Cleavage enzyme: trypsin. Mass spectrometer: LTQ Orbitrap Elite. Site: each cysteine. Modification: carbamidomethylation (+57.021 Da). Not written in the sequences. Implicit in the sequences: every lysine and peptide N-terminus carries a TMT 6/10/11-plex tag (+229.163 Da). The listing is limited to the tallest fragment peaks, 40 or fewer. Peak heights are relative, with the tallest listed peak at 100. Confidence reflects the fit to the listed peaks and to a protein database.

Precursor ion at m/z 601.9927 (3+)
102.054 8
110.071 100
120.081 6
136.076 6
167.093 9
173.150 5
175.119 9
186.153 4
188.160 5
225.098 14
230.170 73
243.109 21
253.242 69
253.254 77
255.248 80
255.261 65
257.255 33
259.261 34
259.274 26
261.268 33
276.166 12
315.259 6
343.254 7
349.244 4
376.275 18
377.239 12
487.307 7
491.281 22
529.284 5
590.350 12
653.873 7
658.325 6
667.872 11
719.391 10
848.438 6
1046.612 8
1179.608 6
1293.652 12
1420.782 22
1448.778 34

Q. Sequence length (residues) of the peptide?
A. Its length is 11 residues.

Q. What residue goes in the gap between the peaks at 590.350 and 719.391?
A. The two peaks differ by 129.041; this matches glutamate (E), residue mass 129.043.

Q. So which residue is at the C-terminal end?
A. Serine, i.e. S.

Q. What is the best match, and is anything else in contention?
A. FNVEEKENLHS (99%)

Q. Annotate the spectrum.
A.
mz,ion
110.071,imm. H
230.170,tag ion
1448.778,b(8)
491.281,b(2)
1420.782,a(8)
243.109,y(2)
225.098,y(2)-H2O
590.350,b(3)
377.239,b(1)
667.872,b(7)++
719.391,b(4)
102.054,imm. E
848.438,b(5)
120.081,imm. F
349.244,a(1)

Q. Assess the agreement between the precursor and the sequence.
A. The mass error is -0.3 ppm, as the calculated m/z is 601.9929.